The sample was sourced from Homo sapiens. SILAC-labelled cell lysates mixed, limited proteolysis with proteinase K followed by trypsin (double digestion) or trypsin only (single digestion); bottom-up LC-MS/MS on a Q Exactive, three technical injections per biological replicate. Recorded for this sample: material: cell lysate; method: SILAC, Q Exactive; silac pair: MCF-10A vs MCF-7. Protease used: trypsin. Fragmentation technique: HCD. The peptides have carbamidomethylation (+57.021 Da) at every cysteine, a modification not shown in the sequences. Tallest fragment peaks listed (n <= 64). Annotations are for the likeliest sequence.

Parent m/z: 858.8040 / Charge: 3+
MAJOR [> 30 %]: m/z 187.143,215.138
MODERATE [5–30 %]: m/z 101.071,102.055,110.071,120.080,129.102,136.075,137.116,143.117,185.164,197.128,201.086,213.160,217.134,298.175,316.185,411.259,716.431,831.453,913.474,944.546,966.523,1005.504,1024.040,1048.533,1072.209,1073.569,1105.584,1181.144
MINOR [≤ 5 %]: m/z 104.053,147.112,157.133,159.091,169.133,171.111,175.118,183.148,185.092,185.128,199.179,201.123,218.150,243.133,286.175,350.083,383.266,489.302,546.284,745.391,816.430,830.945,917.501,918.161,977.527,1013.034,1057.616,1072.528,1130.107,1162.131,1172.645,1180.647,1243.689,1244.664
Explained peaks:
- imm M, 104.053
- y1-H2O, 129.102
- int(GI-CO), 143.117
- y1, 147.112
- int(IA-CO), 157.133
- int(GI), 171.111
- int(IA), 185.128
- int(LV-CO), 185.164
- a2, 187.143
- b2-H2O, 197.128
- y2-NH3, 201.123
- int(LV), 213.160
- b2, 215.138
- y2, 218.150
- int(TIA), 286.175
- b3-H2O, 298.175
- b3, 316.185
- b4-H2O, 411.259
- y5, 489.302
- y7, 716.431
- y16++, 830.945
- y8, 831.453
- y9, 944.546
- y19++, 966.523
- y20++, 1024.040
- y10, 1057.616
- y21++, 1073.569
- y22++, 1130.107
- y11, 1172.645
- y23++, 1180.647
- y23++ 13C, 1181.144
- y12, 1243.689
Proposed sequence: TLTLVDTGIGMTKADLIN[+0.9840]NLGTIAK 50%; else TLTIVDTGIGMTKADLIN[+0.9840]NLGTIAK 50%